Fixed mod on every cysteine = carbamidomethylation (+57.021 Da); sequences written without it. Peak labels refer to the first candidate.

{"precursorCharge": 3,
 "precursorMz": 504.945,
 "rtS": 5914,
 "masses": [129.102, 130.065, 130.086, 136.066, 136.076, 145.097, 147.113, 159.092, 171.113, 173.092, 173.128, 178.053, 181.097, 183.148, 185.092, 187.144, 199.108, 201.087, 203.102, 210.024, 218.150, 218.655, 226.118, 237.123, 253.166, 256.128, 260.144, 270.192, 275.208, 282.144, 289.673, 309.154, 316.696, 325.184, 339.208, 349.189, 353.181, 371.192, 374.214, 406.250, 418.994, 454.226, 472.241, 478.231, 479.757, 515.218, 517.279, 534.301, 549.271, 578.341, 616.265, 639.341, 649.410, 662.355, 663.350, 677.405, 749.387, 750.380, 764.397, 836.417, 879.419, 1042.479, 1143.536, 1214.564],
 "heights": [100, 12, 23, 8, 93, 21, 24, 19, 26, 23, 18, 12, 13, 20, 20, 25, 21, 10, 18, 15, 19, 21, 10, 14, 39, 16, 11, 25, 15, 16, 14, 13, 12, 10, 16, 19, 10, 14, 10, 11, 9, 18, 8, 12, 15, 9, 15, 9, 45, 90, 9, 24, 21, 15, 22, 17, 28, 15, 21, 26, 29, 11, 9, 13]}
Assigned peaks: y1 at 147.113 | y2 at 218.150 | y3 at 349.189 | y4 at 478.231 | y5 at 549.271 | y6 at 662.355 | y7 at 749.387 | y8 at 836.417 | b2 at 270.192 | b5 at 578.341 | b5++ at 289.673 | b6 at 677.405 | b6++ at 339.208 | y1-H2O at 129.102 | y1-NH3 at 130.086 | b2-NH3 at 253.166 | b7-NH3++ at 374.214 | b12-H2O++ at 639.341 | a6 at 649.410 | int. PPN at 309.154
First choice: LRPPNVSSLAEMAK (prob. 0.99)
Bond coverage: 10 of 13 | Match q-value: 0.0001 | Neutral mass: 1511.813 Da | Order not fixed by the main ion series: L1-R2, P3-N5

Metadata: Species listed for the study: Leishmania tarentolae and Trypanosoma cruzi cruzi. Proteins precipitated in cold ammonium acetate/methanol, digested with trypsin, analysed by nanoLC-MS/MS on a Q Exactive Plus with EASY-nanoLC 1000, label-free. Proteolysis was carried out with trypsin.